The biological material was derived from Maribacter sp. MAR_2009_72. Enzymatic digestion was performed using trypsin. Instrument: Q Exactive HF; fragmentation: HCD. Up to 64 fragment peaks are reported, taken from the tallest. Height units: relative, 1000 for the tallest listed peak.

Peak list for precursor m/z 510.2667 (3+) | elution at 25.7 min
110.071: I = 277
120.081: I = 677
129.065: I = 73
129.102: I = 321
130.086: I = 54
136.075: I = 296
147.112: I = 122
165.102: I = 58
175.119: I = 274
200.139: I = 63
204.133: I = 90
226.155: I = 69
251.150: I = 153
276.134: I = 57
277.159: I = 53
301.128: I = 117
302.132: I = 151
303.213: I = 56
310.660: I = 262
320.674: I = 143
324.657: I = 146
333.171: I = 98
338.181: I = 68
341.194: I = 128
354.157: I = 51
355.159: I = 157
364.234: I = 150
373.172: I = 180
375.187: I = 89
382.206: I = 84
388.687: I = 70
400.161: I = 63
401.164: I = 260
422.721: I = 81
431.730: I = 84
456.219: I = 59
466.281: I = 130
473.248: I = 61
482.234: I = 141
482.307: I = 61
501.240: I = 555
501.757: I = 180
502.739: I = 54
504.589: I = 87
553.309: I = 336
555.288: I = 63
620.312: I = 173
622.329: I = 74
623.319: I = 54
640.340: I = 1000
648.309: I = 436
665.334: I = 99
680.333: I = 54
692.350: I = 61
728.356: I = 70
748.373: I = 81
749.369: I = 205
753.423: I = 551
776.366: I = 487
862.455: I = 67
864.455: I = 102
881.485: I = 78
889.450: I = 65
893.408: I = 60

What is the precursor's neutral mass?
Computed: 1527.778 Da. Method: (m/z − 1.00728) × 3.

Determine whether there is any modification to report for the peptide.
No, none to report.

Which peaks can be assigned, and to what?
ion	m/z
y1	175.119
y2	303.213
y3	466.281
y4	553.309
y4++	277.159
y5	640.340
y5++	320.674
y6	753.423
y7	881.485
b4	501.240
b5	648.309
b5++	324.657
b6	776.366
b6++	388.687
b7	889.450
y5-H2O	622.329
y5-NH3	623.319
y7-NH3	864.455
a4	473.248
a5	620.312
a6	748.373
p-NH3+++	504.589
int. QF	276.134
imm F	120.081
imm Y	136.075

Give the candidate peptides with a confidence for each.
SREQFQLSSYKR
Confidence: secure, 99%

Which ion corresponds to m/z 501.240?
That peak, m/z 501.240, is b4: the first 4 residues (SREQ), charge 1+.

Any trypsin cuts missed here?
missed=2; after R2 and K11.

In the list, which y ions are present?
y1, y2, y3, y4, y5, y6 and y7.